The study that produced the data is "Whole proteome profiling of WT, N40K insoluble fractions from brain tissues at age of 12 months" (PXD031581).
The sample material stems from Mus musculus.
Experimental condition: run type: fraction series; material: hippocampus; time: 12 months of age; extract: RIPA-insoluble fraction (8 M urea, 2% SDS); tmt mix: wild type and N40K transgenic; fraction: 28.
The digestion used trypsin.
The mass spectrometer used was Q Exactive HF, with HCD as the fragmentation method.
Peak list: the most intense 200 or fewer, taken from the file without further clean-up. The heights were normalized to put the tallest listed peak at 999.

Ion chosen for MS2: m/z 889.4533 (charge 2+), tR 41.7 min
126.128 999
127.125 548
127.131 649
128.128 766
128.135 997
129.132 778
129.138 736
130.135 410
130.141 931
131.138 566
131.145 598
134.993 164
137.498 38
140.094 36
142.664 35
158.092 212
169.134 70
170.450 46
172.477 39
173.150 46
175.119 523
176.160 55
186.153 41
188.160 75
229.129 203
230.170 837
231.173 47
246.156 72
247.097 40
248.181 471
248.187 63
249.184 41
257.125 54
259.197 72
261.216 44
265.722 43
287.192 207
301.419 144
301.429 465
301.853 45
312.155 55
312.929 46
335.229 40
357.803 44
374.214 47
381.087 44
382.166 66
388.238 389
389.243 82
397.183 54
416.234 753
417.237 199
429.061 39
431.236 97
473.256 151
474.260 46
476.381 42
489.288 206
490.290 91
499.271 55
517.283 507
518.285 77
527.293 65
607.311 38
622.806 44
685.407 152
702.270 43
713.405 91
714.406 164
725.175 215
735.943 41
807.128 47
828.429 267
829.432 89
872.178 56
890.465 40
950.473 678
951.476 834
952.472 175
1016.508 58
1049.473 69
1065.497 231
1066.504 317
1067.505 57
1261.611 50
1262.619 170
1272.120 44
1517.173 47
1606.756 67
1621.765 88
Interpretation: (+229.16)-GETPVN(+0.98)STMSIGQAR
Confidence: almost certain, 99%
Calculated mass: 1776.8879 Da
Precursor mass error: +2.3 ppm
Bonds covered: 10 of 14
Protein match: Guanine nucleotide-binding protein G(I)/G(S)/G(O) subunit gamma-3 (Gng3, P63216)
Taxon: Mus musculus
Ion assignments:
175.119	y1 +R
246.156	y2 +A
374.214	y3 +Q
431.236	y4 +G
950.473	y9
1065.497	y10 +N(+0.98)
1261.611	y12 +PV
287.192	b1 +(+229.16)-G
416.234	b2 +E
517.283	b3 +T
713.405	b5 +PV
828.429	b6 +N(+0.98)
1016.508	b8 +ST
158.092	y1-NH3
229.129	y2-NH3
527.293	y5-NH3
622.806	y12-NH3++
499.271	b3-H2O
259.197	a1
388.238	a2
489.288	a3
685.407	a5
257.125	int GQA
312.155	int PVN(+0.98)
230.170	cleaved tag
126.128	reporter ion
127.125	reporter ion
127.131	reporter ion
128.128	reporter ion
128.135	reporter ion
129.132	reporter ion
129.138	reporter ion
130.135	reporter ion
130.141	reporter ion
131.138	reporter ion
131.145	reporter ion
231.173	cleaved tag iso1
389.243	a2 iso1
417.237	b2 iso1
490.290	a3 iso1
518.285	b3 iso1
829.432	b6 iso1